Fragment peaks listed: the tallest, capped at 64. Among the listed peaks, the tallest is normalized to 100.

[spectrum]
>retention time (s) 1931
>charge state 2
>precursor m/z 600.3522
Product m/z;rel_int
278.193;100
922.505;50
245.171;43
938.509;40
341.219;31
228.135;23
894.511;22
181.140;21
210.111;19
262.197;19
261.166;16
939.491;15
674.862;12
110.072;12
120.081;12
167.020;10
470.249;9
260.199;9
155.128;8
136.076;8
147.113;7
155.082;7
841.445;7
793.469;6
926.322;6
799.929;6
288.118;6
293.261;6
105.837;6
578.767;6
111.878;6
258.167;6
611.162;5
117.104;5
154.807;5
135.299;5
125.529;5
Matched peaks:
181.140 y1 +R(+6)
278.193 y2 +P
841.445 y7
938.509 y8 +P
262.197 b2 +VR(+6)
793.469 b7
922.505 b8 +E
261.166 y2-NH3
245.171 b2-NH3
894.511 a8
136.076 immonium Y
Top candidate: VR(+6)PAYSLEPR(+6)
Confidence in the match: 99%
Lower-ranked matches: none
Theoretical neutral mass: 1198.6861 Da
Precursor mass error: +3.1 ppm
Explained intensity: 57%
Backbone bonds with an ion: 5 of 9
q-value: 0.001
Taxon: Homo sapiens
Residues the ladder does not order: V1-R2, A4-L7

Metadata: Material from Homo sapiens was analysed. Recorded for this sample: strain: SNU-16; material: cells; health: stomach cancer; fraction: fraction 6. Digested with trypsin. The spectra come from Q Exactive, and fragmentation was by HCD.